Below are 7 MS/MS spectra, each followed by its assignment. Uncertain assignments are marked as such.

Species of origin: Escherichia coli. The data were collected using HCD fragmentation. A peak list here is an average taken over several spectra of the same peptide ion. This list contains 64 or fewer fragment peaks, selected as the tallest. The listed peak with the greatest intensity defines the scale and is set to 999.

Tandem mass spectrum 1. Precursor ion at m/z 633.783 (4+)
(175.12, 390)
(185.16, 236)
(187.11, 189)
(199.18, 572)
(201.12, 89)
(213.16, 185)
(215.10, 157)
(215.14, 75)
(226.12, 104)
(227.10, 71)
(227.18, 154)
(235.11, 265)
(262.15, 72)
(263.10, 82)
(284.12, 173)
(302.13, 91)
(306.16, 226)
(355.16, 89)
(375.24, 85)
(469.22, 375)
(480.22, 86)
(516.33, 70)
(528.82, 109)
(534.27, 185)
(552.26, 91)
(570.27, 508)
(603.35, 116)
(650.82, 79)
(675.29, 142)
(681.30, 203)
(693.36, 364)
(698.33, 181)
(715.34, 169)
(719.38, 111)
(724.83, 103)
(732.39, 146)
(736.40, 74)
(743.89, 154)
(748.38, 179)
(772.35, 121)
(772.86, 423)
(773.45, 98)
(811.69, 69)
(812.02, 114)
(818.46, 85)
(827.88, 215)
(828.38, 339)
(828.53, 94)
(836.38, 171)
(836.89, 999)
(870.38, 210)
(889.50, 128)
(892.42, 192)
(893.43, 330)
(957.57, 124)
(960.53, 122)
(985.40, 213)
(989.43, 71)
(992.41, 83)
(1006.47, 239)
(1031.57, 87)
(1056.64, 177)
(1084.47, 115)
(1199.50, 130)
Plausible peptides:
1. VDGLH[Carbamidomethyl]YFSDNKDVDGDQTYMR (confidence 55%)
2. VDGLHYFSDNK[Carbamidomethyl]DVDGDQTYMR (confidence 15%)
3. [Carbamidomethyl]-VDGLHYFSDNKDVDGDQTYMR (confidence 10%)
4. VDGLHYFSD[Carbamidomethyl]NKDVDGDQTYMR (confidence 10%)
What each peak is (first sequence):
(175.12, 390) "y1"
(185.16, 236) "n/a"
(187.11, 189) "a2"
(199.18, 572) "n/a"
(201.12, 89) "n/a"
(213.16, 185) "n/a"
(215.10, 157) "b2"
(215.14, 75) "n/a"
(226.12, 104) "n/a"
(227.10, 71) "n/a"
(227.18, 154) "n/a"
(235.11, 265) "n/a"
(262.15, 72) "n/a"
(263.10, 82) "n/a"
(284.12, 173) "n/a"
(302.13, 91) "n/a"
(306.16, 226) "y2"
(355.16, 89) "n/a"
(375.24, 85) "n/a"
(469.22, 375) "y3"
(480.22, 86) "int DGLH[Carbamidomethyl]"
(516.33, 70) "n/a"
(528.82, 109) "n/a"
(534.27, 185) "n/a"
(552.26, 91) "y4-H2O"
(570.27, 508) "y4"
(603.35, 116) "n/a"
(650.82, 79) "n/a"
(675.29, 142) "n/a"
(681.30, 203) "y5-NH3"
(693.36, 364) "n/a"
(698.33, 181) "y5"
(715.34, 169) "n/a"
(719.38, 111) "n/a"
(724.83, 103) "b12^2"
(732.39, 146) "n/a"
(736.40, 74) "n/a"
(743.89, 154) "n/a"
(748.38, 179) "n/a"
(772.35, 121) "n/a"
(772.86, 423) "n/a"
(773.45, 98) "n/a"
(811.69, 69) "y20^3"
(812.02, 114) "y20^3 isotope"
(818.46, 85) "n/a"
(827.88, 215) "n/a"
(828.38, 339) "n/a"
(828.53, 94) "n/a"
(836.38, 171) "n/a"
(836.89, 999) "n/a"
(870.38, 210) "y7"
(889.50, 128) "n/a"
(892.42, 192) "n/a"
(893.43, 330) "n/a"
(957.57, 124) "n/a"
(960.53, 122) "n/a"
(985.40, 213) "y8"
(989.43, 71) "n/a"
(992.41, 83) "n/a"
(1006.47, 239) "n/a"
(1031.57, 87) "n/a"
(1056.64, 177) "n/a"
(1084.47, 115) "y9"
(1199.50, 130) "y10"

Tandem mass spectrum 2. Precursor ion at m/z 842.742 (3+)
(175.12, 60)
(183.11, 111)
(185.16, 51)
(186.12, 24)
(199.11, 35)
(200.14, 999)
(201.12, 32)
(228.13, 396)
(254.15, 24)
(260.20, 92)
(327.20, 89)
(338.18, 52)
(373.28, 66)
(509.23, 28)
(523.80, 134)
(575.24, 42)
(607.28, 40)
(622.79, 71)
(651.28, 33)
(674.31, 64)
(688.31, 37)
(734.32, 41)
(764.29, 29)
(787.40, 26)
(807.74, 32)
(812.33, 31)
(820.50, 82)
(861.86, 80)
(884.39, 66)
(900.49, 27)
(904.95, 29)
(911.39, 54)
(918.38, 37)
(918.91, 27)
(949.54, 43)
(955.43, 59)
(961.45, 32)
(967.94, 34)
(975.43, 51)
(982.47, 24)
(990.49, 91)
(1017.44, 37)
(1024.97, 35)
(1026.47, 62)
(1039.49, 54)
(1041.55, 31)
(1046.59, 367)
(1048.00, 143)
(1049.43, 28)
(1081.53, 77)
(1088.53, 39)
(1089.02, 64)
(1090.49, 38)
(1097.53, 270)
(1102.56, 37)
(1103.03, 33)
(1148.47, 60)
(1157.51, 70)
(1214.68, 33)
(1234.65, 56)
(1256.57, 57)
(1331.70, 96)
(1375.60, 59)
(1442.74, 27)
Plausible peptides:
1. NIVDGNHQM[Carbamidomethyl]EPGMPESFNVLLK (confidence 55%)
2. NIVDGNH[Carbamidomethyl]QMEPGMPESFNVLLK (confidence 30%)
3. NIVD[Carbamidomethyl]GNHQMEPGMPESFNVLLK (confidence 5%)
What each peak is (first sequence):
(175.12, 60) "n/a"
(183.11, 111) "n/a"
(185.16, 51) "n/a"
(186.12, 24) "n/a"
(199.11, 35) "n/a"
(200.14, 999) "a2"
(201.12, 32) "n/a"
(228.13, 396) "b2"
(254.15, 24) "n/a"
(260.20, 92) "y2"
(327.20, 89) "b3"
(338.18, 52) "n/a"
(373.28, 66) "y3"
(509.23, 28) "n/a"
(523.80, 134) "y9^2"
(575.24, 42) "int PESFN"
(607.28, 40) "n/a"
(622.79, 71) "n/a"
(651.28, 33) "n/a"
(674.31, 64) "int PESFNV"
(688.31, 37) "n/a"
(734.32, 41) "n/a"
(764.29, 29) "n/a"
(787.40, 26) "n/a"
(807.74, 32) "n/a"
(812.33, 31) "n/a"
(820.50, 82) "y7"
(861.86, 80) "n/a"
(884.39, 66) "n/a"
(900.49, 27) "n/a"
(904.95, 29) "n/a"
(911.39, 54) "n/a"
(918.38, 37) "n/a"
(918.91, 27) "n/a"
(949.54, 43) "y8"
(955.43, 59) "n/a"
(961.45, 32) "n/a"
(967.94, 34) "n/a"
(975.43, 51) "n/a"
(982.47, 24) "n/a"
(990.49, 91) "n/a"
(1017.44, 37) "n/a"
(1024.97, 35) "n/a"
(1026.47, 62) "n/a"
(1039.49, 54) "n/a"
(1041.55, 31) "n/a"
(1046.59, 367) "y9"
(1048.00, 143) "n/a"
(1049.43, 28) "n/a"
(1081.53, 77) "n/a"
(1088.53, 39) "n/a"
(1089.02, 64) "n/a"
(1090.49, 38) "n/a"
(1097.53, 270) "n/a"
(1102.56, 37) "n/a"
(1103.03, 33) "n/a"
(1148.47, 60) "n/a"
(1157.51, 70) "n/a"
(1214.68, 33) "n/a"
(1234.65, 56) "y11"
(1256.57, 57) "n/a"
(1331.70, 96) "y12"
(1375.60, 59) "n/a"
(1442.74, 27) "y13-H2O"

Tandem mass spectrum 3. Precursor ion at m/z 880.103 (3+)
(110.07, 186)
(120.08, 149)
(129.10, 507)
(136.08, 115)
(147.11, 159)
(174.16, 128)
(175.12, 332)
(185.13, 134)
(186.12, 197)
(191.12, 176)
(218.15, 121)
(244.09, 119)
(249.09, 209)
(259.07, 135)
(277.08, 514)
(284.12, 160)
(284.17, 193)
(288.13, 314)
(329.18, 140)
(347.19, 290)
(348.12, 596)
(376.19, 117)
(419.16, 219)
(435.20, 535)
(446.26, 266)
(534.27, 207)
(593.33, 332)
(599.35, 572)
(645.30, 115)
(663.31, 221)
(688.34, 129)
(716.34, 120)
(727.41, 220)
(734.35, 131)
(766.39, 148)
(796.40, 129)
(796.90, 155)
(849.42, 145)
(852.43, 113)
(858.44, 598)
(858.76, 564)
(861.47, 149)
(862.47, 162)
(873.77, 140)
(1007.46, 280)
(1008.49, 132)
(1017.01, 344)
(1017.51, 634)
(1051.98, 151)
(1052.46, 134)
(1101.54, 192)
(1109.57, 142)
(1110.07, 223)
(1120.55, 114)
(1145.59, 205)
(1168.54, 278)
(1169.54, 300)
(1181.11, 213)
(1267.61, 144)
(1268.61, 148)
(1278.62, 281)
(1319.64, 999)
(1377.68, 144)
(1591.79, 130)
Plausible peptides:
1. M[Oxidation]EAAGKPTDKPNLVCGPVQICWHK (confidence 90%)
Monoisotopic mass: 2637.2866 Da
What each peak is:
(110.07, 186) "Imm-H"
(120.08, 149) "n/a"
(129.10, 507) "y1-H2O"
(136.08, 115) "n/a"
(147.11, 159) "y1"
(174.16, 128) "n/a"
(175.12, 332) "n/a"
(185.13, 134) "n/a"
(186.12, 197) "n/a"
(191.12, 176) "n/a"
(218.15, 121) "n/a"
(244.09, 119) "n/a"
(249.09, 209) "a2"
(259.07, 135) "b2-H2O"
(277.08, 514) "b2"
(284.12, 160) "b3-CH4SO"
(284.17, 193) "y2"
(288.13, 314) "n/a"
(329.18, 140) "n/a"
(347.19, 290) "n/a"
(348.12, 596) "b3"
(376.19, 117) "n/a"
(419.16, 219) "b4"
(435.20, 535) "n/a"
(446.26, 266) "n/a"
(534.27, 207) "y9^2"
(593.33, 332) "n/a"
(599.35, 572) "n/a"
(645.30, 115) "n/a"
(663.31, 221) "n/a"
(688.34, 129) "n/a"
(716.34, 120) "n/a"
(727.41, 220) "n/a"
(734.35, 131) "n/a"
(766.39, 148) "n/a"
(796.40, 129) "n/a"
(796.90, 155) "n/a"
(849.42, 145) "n/a"
(852.43, 113) "n/a"
(858.44, 598) "n/a"
(858.76, 564) "precursor-CH4SO^3"
(861.47, 149) "n/a"
(862.47, 162) "n/a"
(873.77, 140) "n/a"
(1007.46, 280) "n/a"
(1008.49, 132) "n/a"
(1017.01, 344) "n/a"
(1017.51, 634) "n/a"
(1051.98, 151) "n/a"
(1052.46, 134) "n/a"
(1101.54, 192) "n/a"
(1109.57, 142) "n/a"
(1110.07, 223) "n/a"
(1120.55, 114) "n/a"
(1145.59, 205) "n/a"
(1168.54, 278) "n/a"
(1169.54, 300) "n/a"
(1181.11, 213) "n/a"
(1267.61, 144) "n/a"
(1268.61, 148) "n/a"
(1278.62, 281) "n/a"
(1319.64, 999) "precursor^2"
(1377.68, 144) "n/a"
(1591.79, 130) "n/a"

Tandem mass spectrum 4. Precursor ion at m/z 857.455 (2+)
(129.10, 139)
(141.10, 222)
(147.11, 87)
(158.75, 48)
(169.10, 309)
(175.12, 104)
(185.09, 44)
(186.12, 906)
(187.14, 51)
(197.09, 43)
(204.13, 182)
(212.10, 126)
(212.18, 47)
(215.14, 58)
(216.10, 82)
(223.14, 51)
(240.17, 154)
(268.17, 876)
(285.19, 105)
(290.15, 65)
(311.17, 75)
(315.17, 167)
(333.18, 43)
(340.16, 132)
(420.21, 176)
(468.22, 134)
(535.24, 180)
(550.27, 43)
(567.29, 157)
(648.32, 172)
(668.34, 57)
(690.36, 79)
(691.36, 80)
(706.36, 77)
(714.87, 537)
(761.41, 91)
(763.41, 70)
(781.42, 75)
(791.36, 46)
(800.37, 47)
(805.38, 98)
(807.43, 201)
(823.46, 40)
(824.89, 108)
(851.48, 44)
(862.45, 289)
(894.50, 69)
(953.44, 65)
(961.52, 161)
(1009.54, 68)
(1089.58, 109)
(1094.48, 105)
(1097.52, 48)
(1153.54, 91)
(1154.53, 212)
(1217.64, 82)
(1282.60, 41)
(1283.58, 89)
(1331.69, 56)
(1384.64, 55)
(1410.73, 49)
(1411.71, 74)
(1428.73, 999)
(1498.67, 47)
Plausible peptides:
1. VK[Carboxymethyl]PNQQVTIIDSEGK (confidence 99%)
Monoisotopic mass: 1712.8945 Da
What each peak is:
(129.10, 139) "y1-H2O"
(141.10, 222) "n/a"
(147.11, 87) "y1"
(158.75, 48) "n/a"
(169.10, 309) "n/a"
(175.12, 104) "n/a"
(185.09, 44) "n/a"
(186.12, 906) "y2-H2O"
(187.14, 51) "int TI-CO"
(197.09, 43) "n/a"
(204.13, 182) "y2"
(212.10, 126) "int PN"
(212.18, 47) "n/a"
(215.14, 58) "int TI"
(216.10, 82) "n/a"
(223.14, 51) "n/a"
(240.17, 154) "n/a"
(268.17, 876) "b2-H2O"
(285.19, 105) "n/a"
(290.15, 65) "n/a"
(311.17, 75) "n/a"
(315.17, 167) "y3-H2O"
(333.18, 43) "y3"
(340.16, 132) "int PNQ"
(420.21, 176) "y4"
(468.22, 134) "int PNQQ"
(535.24, 180) "y5"
(550.27, 43) "n/a"
(567.29, 157) "int PNQQV"
(648.32, 172) "y6"
(668.34, 57) "int PNQQVT"
(690.36, 79) "n/a"
(691.36, 80) "b12^2"
(706.36, 77) "y13-NH3^2"
(714.87, 537) "y13^2"
(761.41, 91) "y7"
(763.41, 70) "n/a"
(781.42, 75) "n/a"
(791.36, 46) "n/a"
(800.37, 47) "n/a"
(805.38, 98) "n/a"
(807.43, 201) "n/a"
(823.46, 40) "n/a"
(824.89, 108) "n/a"
(851.48, 44) "n/a"
(862.45, 289) "y8"
(894.50, 69) "n/a"
(953.44, 65) "n/a"
(961.52, 161) "y9"
(1009.54, 68) "n/a"
(1089.58, 109) "y10"
(1094.48, 105) "n/a"
(1097.52, 48) "n/a"
(1153.54, 91) "n/a"
(1154.53, 212) "n/a"
(1217.64, 82) "y11"
(1282.60, 41) "n/a"
(1283.58, 89) "n/a"
(1331.69, 56) "n/a"
(1384.64, 55) "n/a"
(1410.73, 49) "y13-H2O"
(1411.71, 74) "y13-NH3"
(1428.73, 999) "y13"
(1498.67, 47) "n/a"

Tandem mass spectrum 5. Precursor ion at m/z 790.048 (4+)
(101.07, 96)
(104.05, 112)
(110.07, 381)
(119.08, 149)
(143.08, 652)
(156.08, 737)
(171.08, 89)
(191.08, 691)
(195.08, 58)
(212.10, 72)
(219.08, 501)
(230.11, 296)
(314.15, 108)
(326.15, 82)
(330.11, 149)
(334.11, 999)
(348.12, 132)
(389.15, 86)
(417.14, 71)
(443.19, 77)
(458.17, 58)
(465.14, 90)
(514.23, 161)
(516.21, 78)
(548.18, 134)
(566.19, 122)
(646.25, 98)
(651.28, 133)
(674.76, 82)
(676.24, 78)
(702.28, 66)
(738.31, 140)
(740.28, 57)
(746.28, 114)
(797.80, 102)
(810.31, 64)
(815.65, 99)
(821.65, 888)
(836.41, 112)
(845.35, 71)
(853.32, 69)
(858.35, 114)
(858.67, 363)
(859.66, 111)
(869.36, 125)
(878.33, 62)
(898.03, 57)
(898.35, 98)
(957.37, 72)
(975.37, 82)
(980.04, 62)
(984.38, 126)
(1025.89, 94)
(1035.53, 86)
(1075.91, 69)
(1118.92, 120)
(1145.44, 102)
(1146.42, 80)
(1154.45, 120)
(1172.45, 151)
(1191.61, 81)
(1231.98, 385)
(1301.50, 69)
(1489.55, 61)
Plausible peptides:
1. SMDMTQ[Deamidated]PEGEHSAHEGMEGMDMSHAESAH (confidence 99%)
Monoisotopic mass: 3156.1624 Da
What each peak is:
(101.07, 96) "n/a"
(104.05, 112) "Imm-M"
(110.07, 381) "Imm-H"
(119.08, 149) "n/a"
(143.08, 652) "n/a"
(156.08, 737) "y1"
(171.08, 89) "n/a"
(191.08, 691) "a2"
(195.08, 58) "n/a"
(212.10, 72) "n/a"
(219.08, 501) "b2"
(230.11, 296) "n/a"
(314.15, 108) "y3"
(326.15, 82) "y6^2"
(330.11, 149) "int DMT-H2O"
(334.11, 999) "b3"
(348.12, 132) "int DMT"
(389.15, 86) "n/a"
(417.14, 71) "n/a"
(443.19, 77) "y4"
(458.17, 58) "n/a"
(465.14, 90) "b4"
(514.23, 161) "y5"
(516.21, 78) "n/a"
(548.18, 134) "b5-H2O"
(566.19, 122) "b5"
(646.25, 98) "n/a"
(651.28, 133) "y6"
(674.76, 82) "n/a"
(676.24, 78) "n/a"
(702.28, 66) "n/a"
(738.31, 140) "y7"
(740.28, 57) "n/a"
(746.28, 114) "y21^3"
(797.80, 102) "n/a"
(810.31, 64) "n/a"
(815.65, 99) "n/a"
(821.65, 888) "y23^3"
(836.41, 112) "n/a"
(845.35, 71) "n/a"
(853.32, 69) "n/a"
(858.35, 114) "n/a"
(858.67, 363) "n/a"
(859.66, 111) "n/a"
(869.36, 125) "y8"
(878.33, 62) "y16^2"
(898.03, 57) "n/a"
(898.35, 98) "y25^3"
(957.37, 72) "y18^2"
(975.37, 82) "n/a"
(980.04, 62) "n/a"
(984.38, 126) "y9"
(1025.89, 94) "y19^2"
(1035.53, 86) "n/a"
(1075.91, 69) "n/a"
(1118.92, 120) "y21^2"
(1145.44, 102) "n/a"
(1146.42, 80) "n/a"
(1154.45, 120) "n/a"
(1172.45, 151) "y11"
(1191.61, 81) "n/a"
(1231.98, 385) "y23^2"
(1301.50, 69) "y12"
(1489.55, 61) "y14"

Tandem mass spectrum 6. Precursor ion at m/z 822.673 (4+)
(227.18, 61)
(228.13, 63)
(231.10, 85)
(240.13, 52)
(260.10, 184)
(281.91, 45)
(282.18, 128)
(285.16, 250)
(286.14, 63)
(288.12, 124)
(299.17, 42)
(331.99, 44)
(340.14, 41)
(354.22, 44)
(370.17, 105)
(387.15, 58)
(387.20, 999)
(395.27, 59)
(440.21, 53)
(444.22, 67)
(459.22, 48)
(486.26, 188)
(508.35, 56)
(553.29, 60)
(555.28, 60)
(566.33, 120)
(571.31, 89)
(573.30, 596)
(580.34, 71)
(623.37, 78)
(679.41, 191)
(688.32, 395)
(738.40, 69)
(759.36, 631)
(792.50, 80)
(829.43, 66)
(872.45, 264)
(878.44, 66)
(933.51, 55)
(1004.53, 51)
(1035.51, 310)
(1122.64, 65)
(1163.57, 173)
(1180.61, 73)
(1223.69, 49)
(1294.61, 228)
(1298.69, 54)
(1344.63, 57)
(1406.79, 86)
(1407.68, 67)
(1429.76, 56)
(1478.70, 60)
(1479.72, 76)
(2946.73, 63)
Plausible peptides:
1. [Carboxymethyl]-QVPALLLDDGTLLTEGVAIM[Oxidation]QYLADSVPDR (confidence 60%)
2. [Carboxymethyl]-QVP[Oxidation]ALLLDDGTLLTEGVAIMQYLADSVPDR (confidence 30%)
What each peak is (first sequence):
(227.18, 61) "int LL"
(228.13, 63) "int GVA"
(231.10, 85) "int TE"
(240.13, 52) "n/a"
(260.10, 184) "n/a"
(281.91, 45) "n/a"
(282.18, 128) "int PAL"
(285.16, 250) "n/a"
(286.14, 63) "b2"
(288.12, 124) "int TEG"
(299.17, 42) "n/a"
(331.99, 44) "n/a"
(340.14, 41) "n/a"
(354.22, 44) "n/a"
(370.17, 105) "y3-NH3"
(387.15, 58) "n/a"
(387.20, 999) "y3"
(395.27, 59) "int PALL"
(440.21, 53) "n/a"
(444.22, 67) "n/a"
(459.22, 48) "n/a"
(486.26, 188) "y4"
(508.35, 56) "int PALLL"
(553.29, 60) "n/a"
(555.28, 60) "y5-H2O"
(566.33, 120) "n/a"
(571.31, 89) "n/a"
(573.30, 596) "y5"
(580.34, 71) "n/a"
(623.37, 78) "int PALLLD"
(679.41, 191) "n/a"
(688.32, 395) "y6"
(738.40, 69) "n/a"
(759.36, 631) "y7"
(792.50, 80) "n/a"
(829.43, 66) "n/a"
(872.45, 264) "y8"
(878.44, 66) "n/a"
(933.51, 55) "n/a"
(1004.53, 51) "n/a"
(1035.51, 310) "y9"
(1122.64, 65) "n/a"
(1163.57, 173) "y10"
(1180.61, 73) "n/a"
(1223.69, 49) "n/a"
(1294.61, 228) "n/a"
(1298.69, 54) "n/a"
(1344.63, 57) "n/a"
(1406.79, 86) "n/a"
(1407.68, 67) "n/a"
(1429.76, 56) "n/a"
(1478.70, 60) "n/a"
(1479.72, 76) "n/a"
(2946.73, 63) "n/a"

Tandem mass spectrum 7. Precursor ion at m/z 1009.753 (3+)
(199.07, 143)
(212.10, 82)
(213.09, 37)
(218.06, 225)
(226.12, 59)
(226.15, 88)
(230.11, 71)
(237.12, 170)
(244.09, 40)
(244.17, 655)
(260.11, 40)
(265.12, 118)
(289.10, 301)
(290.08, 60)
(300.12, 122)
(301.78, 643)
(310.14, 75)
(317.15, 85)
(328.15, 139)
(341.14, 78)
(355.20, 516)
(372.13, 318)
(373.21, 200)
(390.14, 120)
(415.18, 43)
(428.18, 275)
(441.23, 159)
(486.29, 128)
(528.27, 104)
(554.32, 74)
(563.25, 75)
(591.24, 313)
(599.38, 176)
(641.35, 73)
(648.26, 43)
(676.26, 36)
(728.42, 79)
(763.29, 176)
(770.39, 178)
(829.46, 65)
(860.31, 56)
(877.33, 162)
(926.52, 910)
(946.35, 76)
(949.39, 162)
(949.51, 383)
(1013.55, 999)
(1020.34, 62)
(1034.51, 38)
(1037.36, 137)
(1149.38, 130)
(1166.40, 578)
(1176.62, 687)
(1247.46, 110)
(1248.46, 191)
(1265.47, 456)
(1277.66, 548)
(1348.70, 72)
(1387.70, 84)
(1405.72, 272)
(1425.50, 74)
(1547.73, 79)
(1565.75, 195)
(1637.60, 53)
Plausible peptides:
1. CKS[Phospho]PDQYGDNCEVCGATYSPTELIEPK (confidence 80%)
2. CKSPDQY[Phospho]GDNCEVCGATYSPTELIEPK (confidence 10%)
What each peak is (first sequence):
(199.07, 143) "n/a"
(212.10, 82) "int GAT-H2O"
(213.09, 37) "int PD"
(218.06, 225) "int NC"
(226.12, 59) "n/a"
(226.15, 88) "y2-H2O"
(230.11, 71) "int GAT"
(237.12, 170) "int TY-CO"
(244.09, 40) "int DQ"
(244.17, 655) "y2"
(260.11, 40) "int VCG"
(265.12, 118) "int TY"
(289.10, 301) "n/a"
(290.08, 60) "n/a"
(300.12, 122) "n/a"
(301.78, 643) "n/a"
(310.14, 75) "int PTE-H2O"
(317.15, 85) "n/a"
(328.15, 139) "int PTE"
(341.14, 78) "int PDQ"
(355.20, 516) "y3-H2O"
(372.13, 318) "n/a"
(373.21, 200) "y3"
(390.14, 120) "n/a"
(415.18, 43) "int SPTE"
(428.18, 275) "n/a"
(441.23, 159) "int PTEL"
(486.29, 128) "y4"
(528.27, 104) "n/a"
(554.32, 74) "int PTELI"
(563.25, 75) "n/a"
(591.24, 313) "n/a"
(599.38, 176) "y5"
(641.35, 73) "n/a"
(648.26, 43) "n/a"
(676.26, 36) "int PDQYGD"
(728.42, 79) "y6"
(763.29, 176) "n/a"
(770.39, 178) "n/a"
(829.46, 65) "y7"
(860.31, 56) "n/a"
(877.33, 162) "b17-H3PO4^2"
(926.52, 910) "y8"
(946.35, 76) "n/a"
(949.39, 162) "n/a"
(949.51, 383) "n/a"
(1013.55, 999) "y9"
(1020.34, 62) "n/a"
(1034.51, 38) "n/a"
(1037.36, 137) "n/a"
(1149.38, 130) "n/a"
(1166.40, 578) "n/a"
(1176.62, 687) "y10"
(1247.46, 110) "n/a"
(1248.46, 191) "n/a"
(1265.47, 456) "n/a"
(1277.66, 548) "y11"
(1348.70, 72) "y12"
(1387.70, 84) "y13-H2O"
(1405.72, 272) "y13"
(1425.50, 74) "n/a"
(1547.73, 79) "n/a"
(1565.75, 195) "n/a"
(1637.60, 53) "n/a"